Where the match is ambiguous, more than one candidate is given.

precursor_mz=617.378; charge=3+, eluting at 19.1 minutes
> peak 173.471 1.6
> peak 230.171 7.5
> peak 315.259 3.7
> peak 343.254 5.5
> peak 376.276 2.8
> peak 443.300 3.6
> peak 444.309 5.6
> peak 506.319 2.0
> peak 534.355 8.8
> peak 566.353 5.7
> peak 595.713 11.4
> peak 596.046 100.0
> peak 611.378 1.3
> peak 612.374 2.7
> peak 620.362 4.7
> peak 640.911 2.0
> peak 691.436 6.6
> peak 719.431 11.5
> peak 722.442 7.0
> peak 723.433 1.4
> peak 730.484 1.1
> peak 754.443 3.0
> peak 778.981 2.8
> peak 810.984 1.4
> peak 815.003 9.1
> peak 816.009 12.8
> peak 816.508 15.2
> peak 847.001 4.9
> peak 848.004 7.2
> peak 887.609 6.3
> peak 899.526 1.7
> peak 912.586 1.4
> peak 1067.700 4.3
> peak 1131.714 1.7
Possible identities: {"[TMT6plex]-IYGGVPM[Oxidation]PGK[TMT6plex]K[TMT6plex]": "99%"}
Modifications: a TMT 6/10/11-plex tag on the N-terminus, oxidation on M7, a TMT 6/10/11-plex tag on K10 and a TMT 6/10/11-plex tag on K11
Calculated monoisotopic mass: 1849.1104 Da
Bond coverage: 6 of 10
Source protein: Fungal lipase-type domain-containing protein (CHLRE_09g390615v5, A0A2K3DE56)
Position in protein: 283-293
Order not fixed by the main ion series: P6-M7, P8-K10
Labelled peaks: whole tag at 230.17; a1 at 315.26; b1 at 343.25; y1 at 376.28; y4++ at 444.31; b2 at 506.32; y6-CH4SO++ at 534.36; y6++ at 566.35; precursor-CH4SO+++ at 596.05; precursor-H2O+++ at 611.38; b4 at 620.36; a5 at 691.44; b5 at 719.43; y10-CH4SO++ at 722.44; y10++ at 754.44; y4 at 887.61; b7-CH4SO at 899.53; y6-CH4SO at 1067.70

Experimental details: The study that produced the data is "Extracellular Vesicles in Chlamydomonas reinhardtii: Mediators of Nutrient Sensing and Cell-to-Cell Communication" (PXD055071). The sample was taken from Chlamydomonas reinhardtii. The sample: material: extracellular vesicles from culture medium. The protease here was trypsin. Instrument: Orbitrap Fusion; fragmentation: HCD.